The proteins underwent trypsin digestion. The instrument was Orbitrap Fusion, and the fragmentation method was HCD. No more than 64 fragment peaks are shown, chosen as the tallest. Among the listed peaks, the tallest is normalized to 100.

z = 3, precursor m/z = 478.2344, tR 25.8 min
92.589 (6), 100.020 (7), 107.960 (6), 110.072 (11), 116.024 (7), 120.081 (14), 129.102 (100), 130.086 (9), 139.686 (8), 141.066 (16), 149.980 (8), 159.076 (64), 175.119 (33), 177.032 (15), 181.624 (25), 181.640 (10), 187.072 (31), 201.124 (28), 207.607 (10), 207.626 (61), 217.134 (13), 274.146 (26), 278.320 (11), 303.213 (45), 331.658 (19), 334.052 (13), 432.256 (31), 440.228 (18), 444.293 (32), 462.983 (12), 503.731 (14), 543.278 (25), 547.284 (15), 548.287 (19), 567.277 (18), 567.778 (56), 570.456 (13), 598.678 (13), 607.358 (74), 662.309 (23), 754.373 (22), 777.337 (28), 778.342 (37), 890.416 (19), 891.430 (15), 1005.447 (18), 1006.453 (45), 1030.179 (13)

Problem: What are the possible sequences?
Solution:
1) DAIKDIDDDEKR (very strong)

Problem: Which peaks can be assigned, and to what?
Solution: a2 = 159.076 | y1 = 175.119 | b2 = 187.072 | y3-H2O^2 = 207.626 | y4^2 = 274.146 | y2 = 303.213 | y5^2 = 331.658 | y3 = 432.256 | b5 = 543.278 | y4 = 547.284 | y9^2 = 567.277 | y5 = 662.309 | y6 = 777.337 | y7 = 890.416 | y8 = 1005.447

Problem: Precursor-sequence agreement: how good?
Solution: Expected m/z 478.2353; deviation -1.9 ppm.

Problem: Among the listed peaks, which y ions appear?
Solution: y1, y2, y3, y4, y5, y6, y7, y8 and y9.